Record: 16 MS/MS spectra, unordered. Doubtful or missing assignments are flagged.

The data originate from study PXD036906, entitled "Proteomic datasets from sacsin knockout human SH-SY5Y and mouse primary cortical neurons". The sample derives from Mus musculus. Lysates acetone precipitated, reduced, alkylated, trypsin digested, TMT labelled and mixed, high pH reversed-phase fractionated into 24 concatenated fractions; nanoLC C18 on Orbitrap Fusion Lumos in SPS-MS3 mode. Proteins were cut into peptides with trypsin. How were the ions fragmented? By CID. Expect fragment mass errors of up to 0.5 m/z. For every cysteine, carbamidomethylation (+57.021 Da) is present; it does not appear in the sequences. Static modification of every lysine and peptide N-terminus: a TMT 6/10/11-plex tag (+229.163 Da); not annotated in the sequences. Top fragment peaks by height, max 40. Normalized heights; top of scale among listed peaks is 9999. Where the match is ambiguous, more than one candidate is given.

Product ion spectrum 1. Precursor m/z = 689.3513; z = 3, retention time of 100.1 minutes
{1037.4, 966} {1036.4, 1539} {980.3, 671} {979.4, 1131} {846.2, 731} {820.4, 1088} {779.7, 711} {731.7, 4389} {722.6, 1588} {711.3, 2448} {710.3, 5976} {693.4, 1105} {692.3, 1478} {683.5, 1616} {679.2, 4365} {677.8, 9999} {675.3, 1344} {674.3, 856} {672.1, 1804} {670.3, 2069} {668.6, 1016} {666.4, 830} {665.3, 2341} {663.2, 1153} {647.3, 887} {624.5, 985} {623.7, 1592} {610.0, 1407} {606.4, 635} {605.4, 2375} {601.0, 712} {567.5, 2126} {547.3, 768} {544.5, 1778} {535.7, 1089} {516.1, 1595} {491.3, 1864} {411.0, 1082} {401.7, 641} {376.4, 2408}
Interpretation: WMYPGDGPLQSNDK [0.99]
Order taken from the database: W1-M2, P4-D6
Assignments:
b3: 710.3
b11++: 731.7
y11++: 679.2
b3 isotope: 711.3
y1: 376.4
y3: 605.4
b8++: 567.5
y2: 491.3
y8++: 544.5
precursor-H2O+++: 683.5
y7++: 516.1
b9++: 623.7
b7: 1036.4
y4: 692.3
y4-NH3: 675.3
b6: 979.4
y5: 820.4
y5++: 411.0
b7 isotope: 1037.4
y4-H2O: 674.3
b2: 547.3
b13++: 846.2
b6 isotope: 980.3
y3 isotope: 606.4

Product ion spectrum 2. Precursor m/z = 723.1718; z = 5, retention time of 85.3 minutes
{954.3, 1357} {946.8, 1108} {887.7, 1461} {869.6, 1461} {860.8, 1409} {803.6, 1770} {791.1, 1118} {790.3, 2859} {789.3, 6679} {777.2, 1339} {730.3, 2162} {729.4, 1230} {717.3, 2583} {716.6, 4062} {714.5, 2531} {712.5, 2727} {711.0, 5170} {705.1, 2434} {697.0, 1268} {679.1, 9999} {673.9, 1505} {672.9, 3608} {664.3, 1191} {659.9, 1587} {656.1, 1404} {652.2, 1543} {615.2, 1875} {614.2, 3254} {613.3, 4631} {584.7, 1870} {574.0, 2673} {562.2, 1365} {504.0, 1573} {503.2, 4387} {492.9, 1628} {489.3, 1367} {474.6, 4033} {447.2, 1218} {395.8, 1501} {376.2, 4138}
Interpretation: IGWSLDSCSTQLGEEPFSYGYGGTGKK [0.90]
Order taken from the database: I1-Q11, G13-E15, P16-Y19, G23-T24, G25-K26
Assignments:
y15+++: 679.1
b12++: 789.3
y8++: 613.3
y6++: 503.2
y1: 376.2
y16+++: 716.6
y5++: 474.6
b4 or y15-H2O+++: 672.9
y7++: 584.7
y3++: 395.8
b15++: 946.8

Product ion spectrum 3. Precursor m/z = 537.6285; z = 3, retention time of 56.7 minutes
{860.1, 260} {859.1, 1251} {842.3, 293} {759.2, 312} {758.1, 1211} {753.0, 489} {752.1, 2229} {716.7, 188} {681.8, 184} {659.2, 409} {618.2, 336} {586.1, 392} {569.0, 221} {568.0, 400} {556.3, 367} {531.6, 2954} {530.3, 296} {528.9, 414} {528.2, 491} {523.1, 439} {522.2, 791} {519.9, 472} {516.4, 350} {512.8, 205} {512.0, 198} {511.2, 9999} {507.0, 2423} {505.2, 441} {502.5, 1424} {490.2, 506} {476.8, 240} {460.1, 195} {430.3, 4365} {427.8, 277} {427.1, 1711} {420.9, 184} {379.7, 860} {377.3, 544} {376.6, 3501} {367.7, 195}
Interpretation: NDSIVTPSPPQAR [0.90]
Order taken from the database: N1-I4, P7-S8, P9-R13
Assignments:
b6++: 430.3
y7++: 376.6
precursor-H2O+++: 531.6
y7: 752.1
y8++: 427.1
b6: 859.1
b5: 758.1
b5++: 379.7
b8++: 522.2
y7 isotope: 753.0
b4: 659.2
y5: 568.0
b5 isotope: 759.2
b6 isotope: 860.1

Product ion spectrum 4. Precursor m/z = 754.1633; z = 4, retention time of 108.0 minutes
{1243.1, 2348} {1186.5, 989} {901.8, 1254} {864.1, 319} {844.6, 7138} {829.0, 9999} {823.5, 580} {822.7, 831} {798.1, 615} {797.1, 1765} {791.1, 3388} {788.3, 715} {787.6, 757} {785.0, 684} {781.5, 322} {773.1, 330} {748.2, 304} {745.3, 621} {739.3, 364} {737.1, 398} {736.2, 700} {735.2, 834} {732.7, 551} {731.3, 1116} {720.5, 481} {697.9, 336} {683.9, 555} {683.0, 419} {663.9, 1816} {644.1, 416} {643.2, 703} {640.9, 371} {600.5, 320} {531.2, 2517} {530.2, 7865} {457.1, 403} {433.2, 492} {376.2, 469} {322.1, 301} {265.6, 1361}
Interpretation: FPVVAVMSTGNELLNPEDDLLPGK [0.90]
Order taken from the database: F1-E12, P16-L20
Assignments:
y3: 530.2
b14++: 844.6
y3 isotope: 531.2
b21++: 1243.1
y10++: 663.9
y3++: 265.6
b15++: 901.8
b12++: 731.3
b20++: 1186.5
y4: 643.2
y2: 433.2
y11++: 720.5
y1: 376.2
y5-NH3: 739.3
y4++: 322.1

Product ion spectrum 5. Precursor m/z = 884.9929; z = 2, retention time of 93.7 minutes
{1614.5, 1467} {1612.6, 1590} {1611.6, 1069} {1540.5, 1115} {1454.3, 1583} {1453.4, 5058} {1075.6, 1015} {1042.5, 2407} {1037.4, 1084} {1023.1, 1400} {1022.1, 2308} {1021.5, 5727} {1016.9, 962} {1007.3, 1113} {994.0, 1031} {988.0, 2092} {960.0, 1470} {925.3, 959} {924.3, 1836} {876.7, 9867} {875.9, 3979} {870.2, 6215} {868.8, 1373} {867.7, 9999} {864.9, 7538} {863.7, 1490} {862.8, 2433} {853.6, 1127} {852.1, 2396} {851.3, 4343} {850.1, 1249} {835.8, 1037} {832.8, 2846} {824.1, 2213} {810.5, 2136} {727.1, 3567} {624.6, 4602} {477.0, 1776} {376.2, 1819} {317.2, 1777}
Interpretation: SPFGNLNWFTK [0.99]
Order taken from the database: P2-N5
Assignments:
y3: 624.6
precursor-H2O++: 875.9
y10++: 727.1
y4: 810.5
y5: 924.3
y1: 376.2
b1: 317.2
y2: 477.0
y6: 1037.4
y5 isotope: 925.3

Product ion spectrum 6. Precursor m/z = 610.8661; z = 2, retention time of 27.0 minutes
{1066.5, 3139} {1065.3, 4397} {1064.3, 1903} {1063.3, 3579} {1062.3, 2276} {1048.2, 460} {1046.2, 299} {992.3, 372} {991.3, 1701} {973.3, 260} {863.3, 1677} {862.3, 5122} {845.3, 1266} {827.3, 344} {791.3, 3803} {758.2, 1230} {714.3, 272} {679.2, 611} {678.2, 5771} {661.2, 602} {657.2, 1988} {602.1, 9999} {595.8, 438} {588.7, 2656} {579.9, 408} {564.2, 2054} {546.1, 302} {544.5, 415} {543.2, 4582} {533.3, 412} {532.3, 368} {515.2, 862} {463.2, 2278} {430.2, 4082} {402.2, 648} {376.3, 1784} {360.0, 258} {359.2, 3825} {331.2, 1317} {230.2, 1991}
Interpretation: EAINTSK [0.99]
Order taken from the database: none
Assignments:
precursor-H2O++: 602.1
y4: 678.2
y6: 862.3
b3: 543.2
b2: 430.2
b1: 359.2
y5: 791.3
y2: 463.2
y3: 564.2
b4: 657.2
y1: 376.3
y6 isotope: 863.3
a1: 331.2
b6: 845.3
b5: 758.2
a3: 515.2
a2: 402.2
y4 isotope: 679.2
y4-NH3: 661.2
b6-H2O: 827.3
y3-H2O: 546.1
b1 isotope: 360.0

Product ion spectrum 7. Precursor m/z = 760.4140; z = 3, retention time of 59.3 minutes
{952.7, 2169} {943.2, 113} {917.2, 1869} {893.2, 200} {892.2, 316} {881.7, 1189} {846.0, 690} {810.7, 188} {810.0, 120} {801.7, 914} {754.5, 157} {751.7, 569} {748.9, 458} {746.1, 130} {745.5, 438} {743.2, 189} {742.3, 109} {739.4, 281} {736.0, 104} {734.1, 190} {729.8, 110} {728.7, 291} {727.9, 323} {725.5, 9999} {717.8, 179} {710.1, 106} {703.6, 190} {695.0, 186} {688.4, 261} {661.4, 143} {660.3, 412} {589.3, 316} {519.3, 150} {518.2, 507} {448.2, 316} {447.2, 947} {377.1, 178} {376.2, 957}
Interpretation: EEGVTFPSAGSQTVAAAAK [0.90]
Order taken from the database: E1-F6, P7-V14
Assignments:
b18++: 952.7
b17++: 917.2
b16++: 881.7
y1: 376.2
y2: 447.2
b14-H2O++ or b14-NH3++: 801.7
b15++: 846.0
y3: 518.2
y5: 660.3
y4: 589.3
y2 isotope: 448.2
b6: 892.2
b6 isotope: 893.2
y1 isotope: 377.1
y3 isotope: 519.3
y5 isotope: 661.4

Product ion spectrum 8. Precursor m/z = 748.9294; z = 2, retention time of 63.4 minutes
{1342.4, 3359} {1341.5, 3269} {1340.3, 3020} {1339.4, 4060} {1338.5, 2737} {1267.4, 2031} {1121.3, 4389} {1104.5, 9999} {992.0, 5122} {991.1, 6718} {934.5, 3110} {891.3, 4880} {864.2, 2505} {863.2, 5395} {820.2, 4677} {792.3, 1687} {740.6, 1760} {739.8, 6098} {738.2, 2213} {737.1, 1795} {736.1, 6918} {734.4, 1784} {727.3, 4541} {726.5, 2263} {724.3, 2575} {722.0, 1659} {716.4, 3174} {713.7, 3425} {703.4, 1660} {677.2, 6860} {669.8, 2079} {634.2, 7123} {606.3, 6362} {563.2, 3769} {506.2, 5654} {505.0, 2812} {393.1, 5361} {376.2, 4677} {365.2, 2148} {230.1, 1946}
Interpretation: YLGAWATEK [0.99]
Order taken from the database: none
Assignments:
y8: 1104.5
b4: 634.2
y4: 677.2
y7: 991.1
y3: 606.3
precursor-H2O++: 739.8
b2: 506.2
y5: 863.2
b1: 393.1
y7 isotope: 992.0
b6: 891.3
y1: 376.2
b5: 820.2
b8: 1121.3
b3: 563.2
y6: 934.5
y2: 505.0
y5 isotope: 864.2
a1: 365.2
a5: 792.3

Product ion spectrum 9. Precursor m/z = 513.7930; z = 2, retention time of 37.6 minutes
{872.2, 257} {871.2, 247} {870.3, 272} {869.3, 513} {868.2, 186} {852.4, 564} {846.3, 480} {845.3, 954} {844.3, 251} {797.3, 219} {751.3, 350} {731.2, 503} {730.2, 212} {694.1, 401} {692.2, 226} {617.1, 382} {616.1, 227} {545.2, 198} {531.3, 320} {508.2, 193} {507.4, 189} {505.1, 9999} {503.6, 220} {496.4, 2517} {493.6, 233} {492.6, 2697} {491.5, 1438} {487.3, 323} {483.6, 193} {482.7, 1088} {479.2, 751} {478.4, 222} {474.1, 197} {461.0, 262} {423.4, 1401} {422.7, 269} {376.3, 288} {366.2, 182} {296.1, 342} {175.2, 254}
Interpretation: SLTYGTR [0.85]
Order taken from the database: S1-T3, Y4-G5
Assignments:
precursor-H2O++: 505.1
y4: 496.4
y4-NH3: 479.2
b6: 852.4
b5: 751.3
b3: 531.3
y1: 175.2
y6-H2O: 692.2

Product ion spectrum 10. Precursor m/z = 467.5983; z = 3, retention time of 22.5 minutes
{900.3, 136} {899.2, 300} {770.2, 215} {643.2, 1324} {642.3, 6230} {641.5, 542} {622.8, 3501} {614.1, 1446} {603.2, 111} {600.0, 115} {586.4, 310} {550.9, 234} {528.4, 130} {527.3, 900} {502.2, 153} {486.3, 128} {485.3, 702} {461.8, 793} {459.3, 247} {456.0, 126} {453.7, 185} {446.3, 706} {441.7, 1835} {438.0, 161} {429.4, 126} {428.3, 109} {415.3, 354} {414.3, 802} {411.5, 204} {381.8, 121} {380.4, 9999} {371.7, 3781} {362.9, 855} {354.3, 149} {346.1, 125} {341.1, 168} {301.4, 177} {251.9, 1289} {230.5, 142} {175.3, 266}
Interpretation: ALLDQEGNRR [0.99]
Order taken from the database: G7-R9
Assignments:
y6++: 380.4
b4: 642.3
y6-NH3++ or y6-H2O++: 371.7
b6-H2O++ or b6-NH3++: 441.7
b9++: 614.1
b4 isotope: 643.2
y4++: 251.9
b3: 527.3
b2: 414.3
precursor-H2O+++: 461.8
b6: 899.2
y1: 175.3
y9++: 550.9
b5: 770.2
b6 isotope: 900.3
b3 isotope: 528.4

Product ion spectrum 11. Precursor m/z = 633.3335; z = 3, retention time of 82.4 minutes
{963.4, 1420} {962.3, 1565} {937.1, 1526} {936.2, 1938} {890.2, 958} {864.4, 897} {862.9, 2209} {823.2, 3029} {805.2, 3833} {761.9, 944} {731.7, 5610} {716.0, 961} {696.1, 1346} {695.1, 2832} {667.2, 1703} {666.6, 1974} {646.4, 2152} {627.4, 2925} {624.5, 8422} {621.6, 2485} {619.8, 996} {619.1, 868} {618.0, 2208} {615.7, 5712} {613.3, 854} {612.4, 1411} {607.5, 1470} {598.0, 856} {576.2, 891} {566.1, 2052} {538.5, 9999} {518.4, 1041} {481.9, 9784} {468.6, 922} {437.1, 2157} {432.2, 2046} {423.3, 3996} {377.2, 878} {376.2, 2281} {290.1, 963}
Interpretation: SAGVATFVLQEEFDR [0.50]; alternatively SAGVATFVIQEEFDR [0.50]
The I/L forms fit the peaks equally well.
Assignments, assuming the first:
b9++: 538.5
b8++: 481.9
b12++: 731.7
b7-H2O++: 423.3
b13++: 805.2
y6: 823.2
precursor-H2O+++: 627.4
y5: 695.1
y3: 437.1
y4: 566.1
b7++: 432.2
b11++: 666.6
y7: 936.2
b8: 962.3
y5 isotope: 696.1
y8++: 518.4
y2: 290.1
y7++: 468.6

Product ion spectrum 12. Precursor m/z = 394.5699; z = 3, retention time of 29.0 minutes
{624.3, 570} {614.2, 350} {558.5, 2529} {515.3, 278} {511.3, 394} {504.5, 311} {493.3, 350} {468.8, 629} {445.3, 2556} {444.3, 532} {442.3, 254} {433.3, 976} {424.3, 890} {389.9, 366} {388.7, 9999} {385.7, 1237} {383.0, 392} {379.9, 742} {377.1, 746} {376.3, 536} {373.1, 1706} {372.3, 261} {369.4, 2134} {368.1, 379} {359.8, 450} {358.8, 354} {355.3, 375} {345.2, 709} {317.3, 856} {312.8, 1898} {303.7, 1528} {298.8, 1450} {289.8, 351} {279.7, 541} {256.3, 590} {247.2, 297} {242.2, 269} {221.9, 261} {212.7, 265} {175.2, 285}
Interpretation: GHSLLQAAR [0.99]
Order taken from the database: G1-H2
Assignments:
precursor-H2O+++: 388.7
y4: 445.3
y5: 558.5
b5++: 369.4
b4++: 312.8
b4-H2O++: 303.7
b6++: 433.3
b2: 424.3
y3: 317.3
y7++: 379.9
b7++: 468.8
b4: 624.3
y5++: 279.7
b3: 511.3
b3-H2O: 493.3
b8++: 504.5
y1: 175.2

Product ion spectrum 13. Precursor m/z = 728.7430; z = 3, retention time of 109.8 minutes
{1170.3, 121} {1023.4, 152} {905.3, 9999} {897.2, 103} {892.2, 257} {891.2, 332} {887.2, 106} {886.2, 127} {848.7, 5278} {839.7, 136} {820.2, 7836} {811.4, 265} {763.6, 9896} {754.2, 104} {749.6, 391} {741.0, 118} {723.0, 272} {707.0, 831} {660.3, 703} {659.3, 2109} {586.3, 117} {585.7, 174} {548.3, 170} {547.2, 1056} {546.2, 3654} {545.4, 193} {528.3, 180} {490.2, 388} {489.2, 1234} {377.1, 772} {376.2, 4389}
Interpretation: EQLYEMFQNILGIK [0.99]
Order taken from the database: E1-N9
Assignments:
b13++: 905.3
b10++: 763.6
b11++: 820.2
b12++: 848.7
y1: 376.2
y3: 546.2
y4: 659.3
y2: 489.2
y3 isotope: 547.2
b9++: 707.0
y1 isotope: 377.1
y4 isotope: 660.3
y2 isotope: 490.2

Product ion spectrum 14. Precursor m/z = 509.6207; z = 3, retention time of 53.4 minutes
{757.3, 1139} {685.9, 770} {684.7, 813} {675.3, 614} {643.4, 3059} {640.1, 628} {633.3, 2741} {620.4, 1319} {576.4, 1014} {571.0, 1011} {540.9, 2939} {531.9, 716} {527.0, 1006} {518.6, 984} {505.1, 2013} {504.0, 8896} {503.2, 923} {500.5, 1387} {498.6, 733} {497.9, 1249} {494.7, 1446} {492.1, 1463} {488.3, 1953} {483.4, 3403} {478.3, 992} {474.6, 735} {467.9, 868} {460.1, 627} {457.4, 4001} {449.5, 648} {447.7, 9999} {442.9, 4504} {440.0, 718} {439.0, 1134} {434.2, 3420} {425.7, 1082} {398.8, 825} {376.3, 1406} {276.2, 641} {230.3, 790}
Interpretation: NLADNHWAK [0.99]
Order taken from the database: N1-L2, A3-D4
Assignments:
b6++: 447.7
precursor-H2O+++: 504.0
y5++: 442.9
b2: 457.4
b4: 643.4
b7++: 540.9
y3: 633.3
y1: 376.3
y6++ or a3: 500.5
b5: 757.3
b6-H2O++: 439.0
b8++: 576.4
y7-H2O++: 527.0
b7-H2O++: 531.9

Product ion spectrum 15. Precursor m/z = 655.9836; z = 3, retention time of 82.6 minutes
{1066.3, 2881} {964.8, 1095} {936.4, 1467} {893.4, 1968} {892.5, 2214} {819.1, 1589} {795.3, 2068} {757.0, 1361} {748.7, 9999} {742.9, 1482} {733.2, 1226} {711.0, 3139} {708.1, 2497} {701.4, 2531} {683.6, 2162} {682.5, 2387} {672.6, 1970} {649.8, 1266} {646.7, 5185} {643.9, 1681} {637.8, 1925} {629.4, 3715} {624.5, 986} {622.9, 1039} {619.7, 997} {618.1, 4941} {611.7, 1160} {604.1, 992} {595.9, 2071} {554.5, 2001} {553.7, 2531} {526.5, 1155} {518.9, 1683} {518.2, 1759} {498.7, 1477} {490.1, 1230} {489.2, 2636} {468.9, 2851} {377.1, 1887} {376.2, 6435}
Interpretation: GGWTYAMDFPATYTR [0.60]
Assignments:
b7++: 498.7

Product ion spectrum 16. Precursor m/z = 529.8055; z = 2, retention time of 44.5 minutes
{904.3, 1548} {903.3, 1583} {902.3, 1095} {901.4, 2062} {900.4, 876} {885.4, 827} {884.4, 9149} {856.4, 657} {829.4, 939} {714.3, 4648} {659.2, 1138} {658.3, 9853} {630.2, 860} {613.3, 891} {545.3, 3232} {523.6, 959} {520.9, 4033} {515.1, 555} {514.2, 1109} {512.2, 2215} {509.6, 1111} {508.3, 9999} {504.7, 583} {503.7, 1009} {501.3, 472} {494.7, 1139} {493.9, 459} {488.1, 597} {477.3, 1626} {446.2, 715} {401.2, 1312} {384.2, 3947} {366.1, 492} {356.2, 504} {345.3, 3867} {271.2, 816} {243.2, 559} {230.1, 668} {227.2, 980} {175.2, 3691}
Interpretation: DTVLPER [0.98]
Order taken from the database: P5-E6
Assignments:
b4: 658.3
b6: 884.4
y6: 714.3
precursor-H2O++: 520.9
b1: 345.3
y1: 175.2
b3: 545.3
y3: 401.2
b4 isotope: 659.2
y4: 514.2
y5: 613.3
b6 isotope: 885.4
b2: 446.2
a6: 856.4